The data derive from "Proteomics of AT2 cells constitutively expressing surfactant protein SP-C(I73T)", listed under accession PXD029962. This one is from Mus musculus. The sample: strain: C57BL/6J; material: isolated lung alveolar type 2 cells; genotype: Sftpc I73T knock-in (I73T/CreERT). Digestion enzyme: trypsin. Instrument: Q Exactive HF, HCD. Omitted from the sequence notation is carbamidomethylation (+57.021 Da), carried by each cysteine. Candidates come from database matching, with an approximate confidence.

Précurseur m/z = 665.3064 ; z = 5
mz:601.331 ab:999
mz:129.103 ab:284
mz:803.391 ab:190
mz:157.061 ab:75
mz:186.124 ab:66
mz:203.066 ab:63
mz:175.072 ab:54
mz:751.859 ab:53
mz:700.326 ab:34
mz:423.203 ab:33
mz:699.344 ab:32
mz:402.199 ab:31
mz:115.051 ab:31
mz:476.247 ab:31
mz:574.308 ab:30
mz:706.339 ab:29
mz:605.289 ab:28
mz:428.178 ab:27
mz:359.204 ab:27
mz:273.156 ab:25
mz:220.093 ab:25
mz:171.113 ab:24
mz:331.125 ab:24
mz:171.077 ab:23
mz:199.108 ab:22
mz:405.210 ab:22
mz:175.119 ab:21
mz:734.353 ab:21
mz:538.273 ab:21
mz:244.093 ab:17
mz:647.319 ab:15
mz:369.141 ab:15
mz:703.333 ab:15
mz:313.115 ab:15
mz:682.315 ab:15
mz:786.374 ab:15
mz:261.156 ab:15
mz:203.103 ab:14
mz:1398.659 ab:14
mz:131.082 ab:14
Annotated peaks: 261.16 = y2; 131.08 = y2++; 405.21 = y4; 476.25 = y5; 605.29 = y6; 706.34 = y7; 803.39 = y8; 402.20 = y8++; 538.27 = y11++; 703.33 = y15++; 751.86 = y16++; 734.35 = y24+++; 203.07 = b2; 331.13 = b3; 129.10 = y1-H2O; 313.12 = b3-H2O; 175.07 = a2; 273.16 = int(SGK); 428.18 = int(PTGGD)
What it could be: {"SDQSSTEDSGKPTGGNSGKPTGGDSGKPTEAGSNK": "high"}
Calculated mass: 3321.4829 Da
Error: +3.8 ppm
Share of listed intensity explained: 38%
Backbone bonds with an ion: 12 of 34
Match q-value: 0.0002
Taxon: Mus musculus
Stretches of unproven order: S1-D2, S4-K11, P12-K19, T21-D24, S25-K27, G32-S33, N34-K35